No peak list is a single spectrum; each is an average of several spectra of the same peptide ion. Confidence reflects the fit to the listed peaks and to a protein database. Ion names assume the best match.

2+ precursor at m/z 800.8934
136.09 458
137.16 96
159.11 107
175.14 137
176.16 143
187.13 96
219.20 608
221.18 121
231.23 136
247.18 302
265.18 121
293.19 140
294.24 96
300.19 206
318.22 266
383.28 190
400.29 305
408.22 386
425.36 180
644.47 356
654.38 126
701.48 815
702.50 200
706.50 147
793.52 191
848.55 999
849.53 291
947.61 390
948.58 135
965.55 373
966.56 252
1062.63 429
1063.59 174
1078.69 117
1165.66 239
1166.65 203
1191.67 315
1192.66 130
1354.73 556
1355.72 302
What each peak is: 175.14 y1, 400.29 y3, 644.47 y5, 701.48 y6, 848.55 y7, 947.61 y8, 1062.63 y9, 1191.67 y10, 1354.73 y11, 247.18 b2, 654.38 b5, 383.28 y3-NH3, 219.20 a2, 136.09 immonium Y, 702.50 y6 isotope, 849.53 y7 isotope, 948.58 y8 isotope, 1063.59 y9 isotope, 1192.66 y10 isotope, 1355.72 y11 isotope
Peptide matches:
  FVYEDVFGPFPQR (very high)
Modifications: none
Molecular formula: C78H105N17O20
Monoisotopic mass: 1599.7722 Da
Matched intensity: 67%
Stretches of unproven order: F1-V2, P9-F10, P11-Q12

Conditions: The sample comes from Zea mays. Fragmentation | HCD. The fragment scans are low resolution (about ±0.5 m/z).